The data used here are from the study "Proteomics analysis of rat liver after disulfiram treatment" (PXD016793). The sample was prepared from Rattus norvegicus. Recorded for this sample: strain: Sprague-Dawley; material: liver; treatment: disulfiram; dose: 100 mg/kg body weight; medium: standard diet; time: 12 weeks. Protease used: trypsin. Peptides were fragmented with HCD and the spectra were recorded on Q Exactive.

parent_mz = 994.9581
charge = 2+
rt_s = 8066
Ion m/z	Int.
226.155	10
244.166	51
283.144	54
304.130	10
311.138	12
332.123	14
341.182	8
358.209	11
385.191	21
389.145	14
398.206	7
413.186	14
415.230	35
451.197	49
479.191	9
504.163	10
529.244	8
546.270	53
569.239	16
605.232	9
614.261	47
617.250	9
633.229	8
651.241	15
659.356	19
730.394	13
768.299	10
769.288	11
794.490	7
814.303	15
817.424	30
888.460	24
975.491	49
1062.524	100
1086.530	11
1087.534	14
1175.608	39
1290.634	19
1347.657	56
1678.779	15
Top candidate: YFD[Dehydrated]SFGDLSSASAIMGNPK (0.60); alternatively YFDS[Dehydrated]FGDLSSASAIMGNPK (0.25)
The doubt is over which residue is modified.
Observed mass: 1987.902 Da
Explained peaks (best match): 244.17: y2, 358.21: y3, 415.23: y4, 546.27: y5, 659.36: y6, 730.39: y7, 817.42: y8, 888.46: y9, 975.49: y10, 1062.52: y11, 1175.61: y12, 1290.63: y13, 1347.66: y14, 1678.78: y17, 311.14: b2, 814.30: b7, 226.16: y2-H2O, 341.18: y3-NH3, 398.21: y4-NH3, 529.24: y5-NH3, 283.14: a2, 332.12: internal-FD[Dehydrated]S, 389.15: internal-D[Dehydrated]SFG, 479.19: internal-FD[Dehydrated]SF